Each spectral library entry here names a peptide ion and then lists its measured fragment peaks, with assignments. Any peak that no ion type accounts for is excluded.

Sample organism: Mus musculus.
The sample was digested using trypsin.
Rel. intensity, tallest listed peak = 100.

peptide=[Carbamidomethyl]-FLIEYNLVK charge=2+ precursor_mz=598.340
290.188	10	a2
318.178	7	b2
359.269	8	y3
407.155	11	internal EYN
490.268	5	internal YNLV
520.241	26	internal IEYN
560.309	7	b4
636.369	27	y5
748.377	4	y6-NH3
765.414	34	y6
878.490	100	y7
950.497	3	b7
973.567	2	y8-H2O
991.578	22	y8
Assignment confidence: 85%